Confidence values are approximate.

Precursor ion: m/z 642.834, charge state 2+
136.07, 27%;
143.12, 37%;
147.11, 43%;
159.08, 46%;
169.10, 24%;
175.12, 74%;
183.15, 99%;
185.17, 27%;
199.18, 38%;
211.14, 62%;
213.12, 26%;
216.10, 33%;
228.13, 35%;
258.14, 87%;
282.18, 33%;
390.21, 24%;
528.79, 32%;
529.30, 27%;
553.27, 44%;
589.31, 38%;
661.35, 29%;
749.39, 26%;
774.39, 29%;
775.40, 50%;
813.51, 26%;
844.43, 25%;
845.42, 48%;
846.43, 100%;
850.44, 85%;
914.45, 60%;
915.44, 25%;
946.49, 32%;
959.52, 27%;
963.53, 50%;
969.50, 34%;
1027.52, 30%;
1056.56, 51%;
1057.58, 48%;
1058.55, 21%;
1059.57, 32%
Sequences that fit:
1. SAVITM(ox)LYQSR (confident)
PTMs: oxidation on M6
Calculated monoisotopic mass: 1283.6544 Da
Share of listed intensity explained: 33%
Cleavages seen: 6 of 10
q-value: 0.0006
Source protein: Transcriptional regulator, GntR-family (Rmet_3445, Q1LHQ9)
Protein positions: 160-170
Residues whose order the peaks leave open: S1-A2, T5-L7, Q9-S10
Labelled peaks: 258.14 -> b(3); 850.44 -> y(7)-CH4SO; 175.12 -> y(1); 914.45 -> y(7); 963.53 -> y(8)-CH4SO; 159.08 -> b(2); 553.27 -> y(4); 1027.52 -> y(8); 959.52 -> b(9)-CH4SO; 136.07 -> Imm-Y; 390.21 -> y(3)

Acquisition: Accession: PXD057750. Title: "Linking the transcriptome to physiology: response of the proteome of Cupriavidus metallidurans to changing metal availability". The sample material stems from Cupriavidus metallidurans CH34. Sample details: medium: Tris-buffered mineral salt medium with sodium gluconate. Peptides were generated by digestion with trypsin. Spectra were recorded on Orbitrap Exploris 480 using HCD fragmentation.